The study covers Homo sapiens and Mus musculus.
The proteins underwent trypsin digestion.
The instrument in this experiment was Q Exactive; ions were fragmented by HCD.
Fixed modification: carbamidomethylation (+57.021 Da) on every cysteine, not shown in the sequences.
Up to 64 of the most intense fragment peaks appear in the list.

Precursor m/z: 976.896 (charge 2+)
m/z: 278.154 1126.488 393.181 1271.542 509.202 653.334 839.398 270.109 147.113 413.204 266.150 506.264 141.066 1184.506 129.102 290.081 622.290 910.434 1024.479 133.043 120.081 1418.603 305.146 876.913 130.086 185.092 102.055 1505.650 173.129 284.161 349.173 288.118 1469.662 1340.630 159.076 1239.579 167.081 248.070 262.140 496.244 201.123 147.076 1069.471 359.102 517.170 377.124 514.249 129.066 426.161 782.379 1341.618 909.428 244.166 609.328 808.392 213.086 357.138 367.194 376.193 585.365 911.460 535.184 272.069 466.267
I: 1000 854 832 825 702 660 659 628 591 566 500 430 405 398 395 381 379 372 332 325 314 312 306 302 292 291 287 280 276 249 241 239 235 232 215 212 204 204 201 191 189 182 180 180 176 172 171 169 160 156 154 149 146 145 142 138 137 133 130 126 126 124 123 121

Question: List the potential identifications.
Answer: GTECSFSCNAGEFLDMK
Probability correct: 99%

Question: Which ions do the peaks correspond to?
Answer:
m/z 102.06: Imm-E
m/z 120.08: Imm-F
m/z 129.07: internal-AG
m/z 129.10: y1-H2O
m/z 130.09: y1-NH3
m/z 133.04: Imm-C(cam)
m/z 141.07: b2-H2O
m/z 147.11: y1
m/z 159.08: b2
m/z 248.07: internal-CS
m/z 270.11: b3-H2O
m/z 272.07: internal-EC-H2O
m/z 278.15: y2
m/z 288.12: b3
m/z 290.08: internal-EC
m/z 393.18: y3
m/z 506.26: y4
m/z 517.17: b5-H2O
m/z 535.18: b5
m/z 653.33: y5
m/z 782.38: y6
m/z 839.40: y7
m/z 910.43: y8
m/z 1024.48: y9
m/z 1184.51: y10
m/z 1271.54: y11
m/z 1418.60: y12
m/z 1505.65: y13
Further peaks fit a co-eluting peptide: SLPSVETLGCTSVICSDK (2+), giving b2 201.12, y2 262.14, y3 349.17, y4 509.20, y5 622.29, y7 808.39, y9 1069.47, y10 1126.49, y11 1239.58, y13 1469.66